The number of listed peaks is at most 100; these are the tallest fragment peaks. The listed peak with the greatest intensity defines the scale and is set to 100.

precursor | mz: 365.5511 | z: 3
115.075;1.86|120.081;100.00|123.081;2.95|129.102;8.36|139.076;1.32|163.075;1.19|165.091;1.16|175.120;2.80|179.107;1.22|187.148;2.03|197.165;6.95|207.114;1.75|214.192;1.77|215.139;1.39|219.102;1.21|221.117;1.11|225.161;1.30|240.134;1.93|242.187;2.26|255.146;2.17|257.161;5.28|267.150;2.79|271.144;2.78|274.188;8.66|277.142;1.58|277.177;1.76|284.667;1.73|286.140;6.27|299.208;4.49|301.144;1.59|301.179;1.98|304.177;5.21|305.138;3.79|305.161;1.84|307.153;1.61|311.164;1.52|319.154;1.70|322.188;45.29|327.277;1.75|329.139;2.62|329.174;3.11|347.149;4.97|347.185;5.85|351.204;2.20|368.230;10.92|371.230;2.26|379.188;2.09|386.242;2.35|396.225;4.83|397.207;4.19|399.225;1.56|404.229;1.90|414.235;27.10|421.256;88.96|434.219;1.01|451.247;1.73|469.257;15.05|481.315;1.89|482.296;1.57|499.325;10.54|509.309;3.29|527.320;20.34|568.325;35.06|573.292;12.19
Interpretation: KLGDLFFRV
Certainty: very high, 99%
Close rivals: none
PTMs: none
Chemical formula: C53H83N13O12
Monoisotopic mass: 1093.6284 Da
Precursor mass error: +2.8 ppm
Explained intensity: 66%
Bonds covered: 6 of 8
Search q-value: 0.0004
From protein: Ubiquitin carboxyl-terminal hydrolase 54 (USP54, Q70EL1)
Protein's organism: Homo sapiens
Observed mass: 1093.631 Da
Matched peaks: 120.081 (imm F); 421.256 (y3); 568.325 (y4); 414.235 (b4); 527.320 (b5); 499.325 (a5); 274.188 (y2); 286.140 (int. LGD); 257.161 (y2-NH3); 304.177 (int. FR); 396.225 (b4-H2O); 299.208 (b3); 397.207 (b4-NH3); 509.309 (b5-H2O); 386.242 (a4); 242.187 (b2); 404.229 (y3-NH3); 214.192 (a2); 451.247 (int. FFR); 284.667 (y4++); 399.225 (int. LGDL); 225.161 (b2-NH3)

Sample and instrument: The sample analysed here came from Homo sapiens. Sample details: material: primary tumor tissue (colon); clinical group: colorectal adenocarcinoma; extract: HLA class I peptides (W6/32 immunoprecipitation). The peptides went into the measurement without being digested by a protease. Spectrometer: Orbitrap Ascend.